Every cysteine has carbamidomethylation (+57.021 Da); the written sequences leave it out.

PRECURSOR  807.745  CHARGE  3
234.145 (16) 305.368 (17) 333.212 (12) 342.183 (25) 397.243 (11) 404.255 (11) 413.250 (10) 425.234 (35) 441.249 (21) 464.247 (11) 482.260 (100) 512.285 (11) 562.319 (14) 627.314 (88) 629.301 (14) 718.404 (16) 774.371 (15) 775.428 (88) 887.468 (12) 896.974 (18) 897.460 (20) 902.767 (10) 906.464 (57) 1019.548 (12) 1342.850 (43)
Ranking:
1) [Gln->pyro-Glu]-QTVLGM[Oxidation]PPFVADFLMGGVSAAVSK (0.90)
Chemical formula: C110H173N25O32S2; Share of listed intensity explained: 82%; Backbone bonds with an ion: 11 of 23; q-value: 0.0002; From protein: ADP/ATP translocase (BJF96_g4084, A0A2J8CXR0); Protein positions: 6-29; Residues whose order the peaks leave open: Q1-L4, P7-F13, G17-V18, S19-A20, S23-K24
Peak labels: 482.260 b5, 775.428 y9, 627.314 int(PPFVAD), 906.464 y10, 425.234 b4, 342.183 int(PPF), 441.249 int(PPFV), 896.974 y18++, 234.145 y2, 718.404 y8, 629.301 b6, 562.319 y6, 333.212 y3, 1019.548 y11, 397.243 a4, 464.247 b5-H2O, 404.255 y4, 512.285 int(PPFVA)

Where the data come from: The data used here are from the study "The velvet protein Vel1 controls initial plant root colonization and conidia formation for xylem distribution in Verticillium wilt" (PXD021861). Material from Verticillium dahliae JR2 was analysed. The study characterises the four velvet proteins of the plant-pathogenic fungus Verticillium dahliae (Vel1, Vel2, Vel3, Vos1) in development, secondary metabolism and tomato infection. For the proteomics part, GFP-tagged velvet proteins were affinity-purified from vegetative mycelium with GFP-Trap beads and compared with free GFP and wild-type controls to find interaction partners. Sample conditions: strain: JR2; material: mycelium; medium: potato dextrose medium; time: 72 h growth; extract: GFP-Trap affinity pull-down. The protease used was trypsin. The mass spectrometer was Q Exactive HF. The peak lists were processed by MaxQuant, which moves fragments of known charge to their 1+ m/z.